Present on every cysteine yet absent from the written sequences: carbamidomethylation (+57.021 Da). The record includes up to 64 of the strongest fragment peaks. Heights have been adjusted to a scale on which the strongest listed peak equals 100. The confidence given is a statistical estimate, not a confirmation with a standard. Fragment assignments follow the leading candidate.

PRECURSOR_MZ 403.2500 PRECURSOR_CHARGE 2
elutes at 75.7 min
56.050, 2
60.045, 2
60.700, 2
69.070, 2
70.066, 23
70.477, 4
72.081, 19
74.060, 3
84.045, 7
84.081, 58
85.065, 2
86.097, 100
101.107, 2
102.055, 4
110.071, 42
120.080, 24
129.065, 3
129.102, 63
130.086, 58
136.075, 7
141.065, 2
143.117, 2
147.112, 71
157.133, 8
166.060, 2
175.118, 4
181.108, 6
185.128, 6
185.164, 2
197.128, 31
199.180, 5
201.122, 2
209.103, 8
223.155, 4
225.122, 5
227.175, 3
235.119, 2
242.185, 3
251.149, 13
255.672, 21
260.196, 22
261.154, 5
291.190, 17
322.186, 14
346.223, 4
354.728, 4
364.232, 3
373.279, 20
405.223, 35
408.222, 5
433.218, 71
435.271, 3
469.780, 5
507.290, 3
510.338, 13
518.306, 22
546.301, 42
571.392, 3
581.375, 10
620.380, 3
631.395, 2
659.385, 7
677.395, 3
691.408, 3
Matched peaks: 147.112 is y1 | 260.196 is y2 | 373.279 is y3 | 510.338 is y4 | 255.672 is y4++ | 433.218 is b4 | 546.301 is b5 | 659.385 is b6 | 129.102 is y1-H2O | 130.086 is y1-NH3 | 242.185 is y2-H2O | 74.060 is a1 | 405.223 is a4 | 518.306 is a5 | 631.395 is a6 | 199.180 is int. LL-CO | 223.155 is int. HL-CO | 227.175 is int. LL | 235.119 is int. PH | 251.149 is int. HL | 364.232 is int. HLL | 70.066 is P immonium | 84.081 is K-NH3 immonium | 86.097 is L/I immonium | 101.107 is K immonium | 110.071 is H immonium
Likeliest peptide: TPPHLLK (confidence 75%)
Measured neutral mass: 804.485 Da

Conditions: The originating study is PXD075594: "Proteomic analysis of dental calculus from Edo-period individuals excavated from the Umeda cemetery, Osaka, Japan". Recorded for this sample: organism: Homo sapiens; material: dental calculus (archaeological). The sample was digested using trypsin. Acquired on Q Exactive Plus with HCD.